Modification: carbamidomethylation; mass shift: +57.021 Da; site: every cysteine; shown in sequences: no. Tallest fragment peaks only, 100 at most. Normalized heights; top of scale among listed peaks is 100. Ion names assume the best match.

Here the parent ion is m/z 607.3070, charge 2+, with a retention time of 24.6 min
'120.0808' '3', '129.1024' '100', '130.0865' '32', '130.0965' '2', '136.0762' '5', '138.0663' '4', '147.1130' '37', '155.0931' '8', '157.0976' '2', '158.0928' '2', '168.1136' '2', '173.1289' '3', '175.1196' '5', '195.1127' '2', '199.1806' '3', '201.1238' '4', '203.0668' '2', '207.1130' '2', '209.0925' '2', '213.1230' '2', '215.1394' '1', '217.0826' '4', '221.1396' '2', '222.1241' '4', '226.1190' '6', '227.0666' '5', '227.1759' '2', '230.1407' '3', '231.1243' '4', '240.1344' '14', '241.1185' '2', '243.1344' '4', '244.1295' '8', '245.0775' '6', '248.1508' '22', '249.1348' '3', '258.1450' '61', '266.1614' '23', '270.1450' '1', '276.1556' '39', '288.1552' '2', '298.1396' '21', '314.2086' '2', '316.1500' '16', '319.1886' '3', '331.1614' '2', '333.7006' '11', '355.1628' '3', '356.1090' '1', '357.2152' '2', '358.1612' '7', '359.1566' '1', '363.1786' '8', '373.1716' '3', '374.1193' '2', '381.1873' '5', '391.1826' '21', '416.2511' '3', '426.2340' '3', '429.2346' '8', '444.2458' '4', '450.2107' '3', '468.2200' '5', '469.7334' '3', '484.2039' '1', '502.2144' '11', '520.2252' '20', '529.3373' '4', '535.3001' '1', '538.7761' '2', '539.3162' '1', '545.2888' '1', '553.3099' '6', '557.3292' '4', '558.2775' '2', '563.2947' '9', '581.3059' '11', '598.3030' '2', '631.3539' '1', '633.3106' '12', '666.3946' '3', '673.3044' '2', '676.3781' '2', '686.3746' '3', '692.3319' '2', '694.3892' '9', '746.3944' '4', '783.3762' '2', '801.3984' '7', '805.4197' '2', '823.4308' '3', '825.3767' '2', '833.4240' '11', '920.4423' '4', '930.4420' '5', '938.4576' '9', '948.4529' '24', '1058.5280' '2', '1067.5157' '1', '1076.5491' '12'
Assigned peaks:
y1-18: 129.1024
y1-17: 130.0865
y1: 147.1130
int. SL-28: 173.1289
int. LI-28: 199.1806
int. SL: 201.1238
int. DS: 203.0668
int. IE-28: 215.1394
int. ED-28: 217.0826
int. ED-18: 227.0666
int. LI: 227.1759
int. IE: 243.1344
int. KD: 244.1295
int. ED: 245.0775
b2-18: 248.1508
b2-17: 249.1348
y2-18: 258.1450
b2: 266.1614
y2: 276.1556
int. DSL-18: 298.1396
int. SLI: 314.2086
int. DSL: 316.1500
int. KDS: 331.1614
int. EDE-18: 356.1090
int. IED: 358.1612
b3-18: 363.1786
y3-18: 373.1716
int. EDE: 374.1193
b3: 381.1873
y3: 391.1826
int. DSLI: 429.2346
int. KDSL: 444.2458
b4-18: 450.2107
b4: 468.2200
b8(2+): 469.7334
y4-18: 502.2144
y4: 520.2252
y9(2+): 538.7761
a5: 553.3099
b5-18: 563.2947
b5: 581.3059
precursor-18(2+): 598.3030
y5: 633.3106
a6: 666.3946
b6-18: 676.3781
b6: 694.3892
y6: 746.3944
b7-18: 805.4197
b7: 823.4308
y7: 833.4240
b8-18: 920.4423
y8-18: 930.4420
b8: 938.4576
y8: 948.4529
y9-18: 1058.5280
y9: 1076.5491
Assignment: HKDSLIEDEK
ID confidence: firm, 99%
Modifications: none
Share of listed intensity explained: 82%
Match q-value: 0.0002
From protein: 5'-nucleotidase family protein (TDE_2257, Q73KG1)
Protein positions: 318-327
Stretches of unproven order: none

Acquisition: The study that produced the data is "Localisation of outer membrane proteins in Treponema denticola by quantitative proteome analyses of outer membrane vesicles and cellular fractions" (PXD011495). The sample was sourced from Treponema denticola ATCC 35405. The protease used was trypsin. Instrument = Q Exactive.